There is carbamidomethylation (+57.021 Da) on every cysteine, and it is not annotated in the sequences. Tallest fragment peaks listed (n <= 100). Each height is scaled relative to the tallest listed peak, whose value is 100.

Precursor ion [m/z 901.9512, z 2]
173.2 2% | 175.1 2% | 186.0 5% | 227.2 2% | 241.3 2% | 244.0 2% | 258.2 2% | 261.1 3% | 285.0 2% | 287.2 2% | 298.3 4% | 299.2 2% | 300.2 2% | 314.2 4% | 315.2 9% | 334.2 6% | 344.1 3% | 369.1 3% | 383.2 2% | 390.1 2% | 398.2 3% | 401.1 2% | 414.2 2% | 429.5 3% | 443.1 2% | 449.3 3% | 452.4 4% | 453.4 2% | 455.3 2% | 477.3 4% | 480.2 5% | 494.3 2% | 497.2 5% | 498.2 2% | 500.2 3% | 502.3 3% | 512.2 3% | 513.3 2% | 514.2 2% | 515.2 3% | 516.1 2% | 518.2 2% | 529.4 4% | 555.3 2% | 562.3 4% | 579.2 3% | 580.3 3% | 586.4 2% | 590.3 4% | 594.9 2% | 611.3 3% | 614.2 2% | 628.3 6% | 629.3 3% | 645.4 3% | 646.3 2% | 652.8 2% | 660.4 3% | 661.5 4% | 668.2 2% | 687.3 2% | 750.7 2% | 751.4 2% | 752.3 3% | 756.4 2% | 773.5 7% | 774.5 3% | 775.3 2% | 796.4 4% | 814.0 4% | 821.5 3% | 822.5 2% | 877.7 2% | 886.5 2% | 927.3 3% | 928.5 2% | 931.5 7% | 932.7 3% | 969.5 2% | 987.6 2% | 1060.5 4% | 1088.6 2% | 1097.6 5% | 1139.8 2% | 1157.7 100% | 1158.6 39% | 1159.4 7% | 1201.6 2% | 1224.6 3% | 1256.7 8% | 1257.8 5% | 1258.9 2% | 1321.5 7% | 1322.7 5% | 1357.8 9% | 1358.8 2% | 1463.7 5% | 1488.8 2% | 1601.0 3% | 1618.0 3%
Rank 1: GQEMTVPEGTTILEAAR (99%)
PTMs: none; Formula: C75H127N21O28S; Theoretical neutral mass: 1801.8880 Da; Mass error: -0.1 ppm; Matched intensity: 48%; Bonds covered: 9 of 16; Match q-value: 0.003; Observed mass: 1801.888 Da
Fragment ions:
- y1, 175.1
- b2, 186.0
- b3-17, 298.3
- b3, 315.2
- b6-18, 628.3
- y7-17, 756.4
- y7, 773.5
- y7 iso1, 774.5
- y9, 931.5
- y9 iso1, 932.7
- y10, 1060.5
- y11, 1157.7
- y11 iso1, 1158.6
- y12, 1256.7
- y12 iso1, 1257.8
- y13, 1357.8
- y13 iso1, 1358.8
- y15, 1618.0

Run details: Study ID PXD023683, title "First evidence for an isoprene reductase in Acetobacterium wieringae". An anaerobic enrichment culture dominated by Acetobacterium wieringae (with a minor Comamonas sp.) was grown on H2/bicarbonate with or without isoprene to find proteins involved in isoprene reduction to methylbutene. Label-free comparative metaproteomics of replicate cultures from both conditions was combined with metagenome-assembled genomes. Conditions of this sample: organism: enrichment culture (Acetobacterium wieringae and Comamonas sp.); material: cells; medium: H2/bicarbonate minimal medium; treatment: isoprene; time: 10 days. Digestion enzyme: trypsin. Fragment spectra were generated by HCD and measured on Orbitrap Fusion Lumos. Fragment m/z values are accurate only to about 0.5.